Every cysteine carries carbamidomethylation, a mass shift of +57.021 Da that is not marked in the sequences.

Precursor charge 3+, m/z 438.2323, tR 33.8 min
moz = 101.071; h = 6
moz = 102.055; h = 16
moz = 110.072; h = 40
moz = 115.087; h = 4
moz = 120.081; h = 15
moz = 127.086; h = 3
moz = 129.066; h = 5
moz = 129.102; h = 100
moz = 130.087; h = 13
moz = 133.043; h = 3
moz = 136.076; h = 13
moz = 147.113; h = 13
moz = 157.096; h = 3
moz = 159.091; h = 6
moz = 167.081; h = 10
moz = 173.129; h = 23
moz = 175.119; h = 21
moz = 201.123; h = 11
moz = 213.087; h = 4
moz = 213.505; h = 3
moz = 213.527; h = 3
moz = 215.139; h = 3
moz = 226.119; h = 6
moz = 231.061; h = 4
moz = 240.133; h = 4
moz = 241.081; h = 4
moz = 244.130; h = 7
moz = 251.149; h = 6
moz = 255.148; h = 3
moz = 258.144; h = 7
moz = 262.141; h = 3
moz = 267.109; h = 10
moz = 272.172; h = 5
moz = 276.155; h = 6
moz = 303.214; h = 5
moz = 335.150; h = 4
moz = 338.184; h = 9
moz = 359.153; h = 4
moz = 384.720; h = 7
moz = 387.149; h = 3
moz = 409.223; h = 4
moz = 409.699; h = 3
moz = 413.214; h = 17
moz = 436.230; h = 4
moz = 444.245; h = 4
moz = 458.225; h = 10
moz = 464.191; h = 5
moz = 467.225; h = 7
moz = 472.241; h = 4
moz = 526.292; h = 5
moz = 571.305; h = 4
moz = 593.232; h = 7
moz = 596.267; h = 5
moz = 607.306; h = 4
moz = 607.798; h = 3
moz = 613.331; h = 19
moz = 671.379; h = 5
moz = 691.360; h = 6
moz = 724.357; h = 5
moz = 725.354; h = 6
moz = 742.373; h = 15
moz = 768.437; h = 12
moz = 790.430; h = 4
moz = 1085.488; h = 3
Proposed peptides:
1) VKDDIESLHEK 0.90
Modified residues: none | Matched intensity: 51% | Bond coverage: 7 of 10 | Observed mass: 1311.675 Da
Peak annotations: 147.113 (y1), 276.155 (y2), 413.214 (y3), 613.331 (y5), 742.373 (y6), 607.306 (y10²⁺), 458.225 (b4), 571.305 (b5), 129.102 (y1-H2O), 130.087 (y1-NH3), 258.144 (y2-H2O), 724.357 (y6-H2O), 338.184 (int SLH), 359.153 (int KDD), 467.225 (int ESLH), 472.241 (int KDDI), 102.055 (immonium E), 110.072 (immonium H)

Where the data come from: The biological source of the sample is Dreissena rostriformis bugensis. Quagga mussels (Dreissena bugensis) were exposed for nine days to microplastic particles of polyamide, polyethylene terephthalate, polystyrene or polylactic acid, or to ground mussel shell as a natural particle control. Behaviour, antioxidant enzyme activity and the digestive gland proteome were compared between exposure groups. The sample: material: digestive gland. The digestion used trypsin. Instrument: Q Exactive HF-X.